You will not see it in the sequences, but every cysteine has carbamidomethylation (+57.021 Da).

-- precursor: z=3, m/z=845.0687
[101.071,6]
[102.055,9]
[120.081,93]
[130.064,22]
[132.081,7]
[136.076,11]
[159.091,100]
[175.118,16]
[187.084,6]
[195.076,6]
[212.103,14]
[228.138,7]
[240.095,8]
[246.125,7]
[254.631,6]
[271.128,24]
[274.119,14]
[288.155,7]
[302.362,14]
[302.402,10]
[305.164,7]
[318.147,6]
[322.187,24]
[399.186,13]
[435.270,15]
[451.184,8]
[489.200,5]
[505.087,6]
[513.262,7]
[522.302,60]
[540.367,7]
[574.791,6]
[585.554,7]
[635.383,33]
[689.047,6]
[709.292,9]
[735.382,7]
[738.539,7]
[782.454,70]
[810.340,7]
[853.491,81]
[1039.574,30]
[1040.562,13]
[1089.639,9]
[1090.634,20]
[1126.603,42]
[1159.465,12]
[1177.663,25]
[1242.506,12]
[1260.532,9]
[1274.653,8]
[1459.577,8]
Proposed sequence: NPNYGYTSFDTFSWAFLSLFR
Reliability: secure
Modified residues: none | Molecular formula: C122H161N27O33 | Precursor error: +3.7 ppm | Matched intensity: 71% | Backbone bonds with an ion: 13 of 20 | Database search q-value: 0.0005 | Measured neutral mass: 2532.184 Da | Order not fixed by the main ion series: N1-P2, N3-Y6, S8-D10, T11-F12
Ions assigned:
120.081  F immonium
136.076  Y immonium
159.091  W immonium
175.118  y1
195.076  b2-NH3
212.103  b2
246.125  internal-SW-CO
274.119  internal-SW
305.164  y2-NH3
322.187  y2
435.270  y3
451.184  internal-TSFD
522.302  y4
635.383  y5
709.292  b6
782.454  y6
810.340  b7
853.491  y7
1039.574  y8
1040.562  y8 13C
1126.603  y9
1159.465  b10
1242.506  b11-H2O

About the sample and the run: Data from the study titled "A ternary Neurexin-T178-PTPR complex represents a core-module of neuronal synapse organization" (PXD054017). Species listed for the study: Mus musculus and Rattus norvegicus. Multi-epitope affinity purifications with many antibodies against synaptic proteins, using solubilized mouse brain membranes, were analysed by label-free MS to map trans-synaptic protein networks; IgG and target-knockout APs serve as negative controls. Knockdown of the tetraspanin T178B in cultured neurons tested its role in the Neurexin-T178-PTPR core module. Sample conditions: material: brain membrane fraction; treatment: none (input membranes); method: Q Exactive HF-X, HCD top25. enzyme=trypsin. Fragmented using HCD.